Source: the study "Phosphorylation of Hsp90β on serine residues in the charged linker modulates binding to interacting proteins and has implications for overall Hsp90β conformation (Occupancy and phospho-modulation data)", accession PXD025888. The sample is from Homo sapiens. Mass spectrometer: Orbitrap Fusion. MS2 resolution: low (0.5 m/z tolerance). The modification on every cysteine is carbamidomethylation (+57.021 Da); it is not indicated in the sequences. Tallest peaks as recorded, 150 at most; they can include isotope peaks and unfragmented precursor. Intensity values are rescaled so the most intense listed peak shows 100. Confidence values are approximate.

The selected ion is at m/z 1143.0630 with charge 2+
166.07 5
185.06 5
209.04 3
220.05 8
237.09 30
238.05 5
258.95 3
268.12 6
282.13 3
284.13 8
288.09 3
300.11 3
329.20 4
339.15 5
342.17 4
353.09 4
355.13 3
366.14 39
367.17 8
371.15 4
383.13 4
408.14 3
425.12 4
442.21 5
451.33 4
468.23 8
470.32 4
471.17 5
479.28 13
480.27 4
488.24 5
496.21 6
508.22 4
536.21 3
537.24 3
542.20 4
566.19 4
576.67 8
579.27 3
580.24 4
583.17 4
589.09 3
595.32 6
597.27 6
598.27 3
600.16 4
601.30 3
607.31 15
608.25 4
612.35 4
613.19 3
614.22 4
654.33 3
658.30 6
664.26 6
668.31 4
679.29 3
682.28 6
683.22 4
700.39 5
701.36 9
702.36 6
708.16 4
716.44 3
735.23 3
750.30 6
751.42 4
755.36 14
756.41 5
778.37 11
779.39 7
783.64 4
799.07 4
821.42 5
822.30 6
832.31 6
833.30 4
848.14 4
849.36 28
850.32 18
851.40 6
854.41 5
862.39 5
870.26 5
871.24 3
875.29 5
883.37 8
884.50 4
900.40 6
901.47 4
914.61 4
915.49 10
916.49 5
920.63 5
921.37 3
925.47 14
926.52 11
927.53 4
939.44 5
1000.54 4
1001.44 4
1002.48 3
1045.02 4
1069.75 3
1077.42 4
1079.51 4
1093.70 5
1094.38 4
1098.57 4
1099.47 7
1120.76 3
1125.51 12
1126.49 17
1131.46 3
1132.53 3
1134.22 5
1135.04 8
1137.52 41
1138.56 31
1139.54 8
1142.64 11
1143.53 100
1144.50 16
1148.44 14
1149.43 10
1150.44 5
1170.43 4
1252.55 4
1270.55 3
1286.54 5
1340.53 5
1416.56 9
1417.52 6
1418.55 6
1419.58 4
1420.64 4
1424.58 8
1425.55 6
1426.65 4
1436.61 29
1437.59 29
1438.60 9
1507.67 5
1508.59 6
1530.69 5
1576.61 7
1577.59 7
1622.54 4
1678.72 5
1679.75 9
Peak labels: y2 +LK(+8.01) = 268.12, y3 +A = 339.15, y4 +E = 468.23, y5 +E = 597.27, y6 +A = 668.31, y7 +S = 755.36, y8 +V = 854.41, y9 +A = 925.47, y11 +PD = 1137.52, y12 +D = 1252.55, y14 +PS = 1436.61, y15 +A = 1507.67, y17 +GN = 1678.72, y21++ = 1093.70, b2 +VH = 237.09, b3 +E = 366.14, b4 +L = 479.28, b5 +Q = 607.31, b6 +G = 664.26, b7 +N = 778.37, b8 +A = 849.36, b11 +PSD = 1148.44, b14++ +PDA = 716.44, b15 +V = 1530.69, y5-NH3 = 580.24, b8-NH3 = 832.31, b11-NH3 = 1131.46, a2 = 209.04, a8 = 821.42, prec-H2O++ = 1134.22, b3 iso1 = 367.17, b4 iso1 = 480.27, y5 iso1 = 598.27, b5 iso1 = 608.25, y7 iso1 = 756.41, b7 iso1 = 779.39, b8-NH3 iso1 = 833.30, b8 iso1 = 850.32, b11-NH3 iso1 = 1132.53, y11 iso1 = 1138.56, b11 iso1 = 1149.43, y14 iso1 = 1437.59
Proposed sequence: VHELQGNAPSDPDAVSAEEALK(+8.01) 0.99
Mods: a heavy SILAC label on K22 | Formula: C90[13C]6H153N25[15N]2O37 | Monoisotopic mass: 2284.1063 Da | Bond coverage: 18 of 21 | From protein: Elongator complex protein 1 (ELP1, O95163) | Taxon: Homo sapiens | Residues the ladder does not order: P9-S10, P12-D13, L21-K22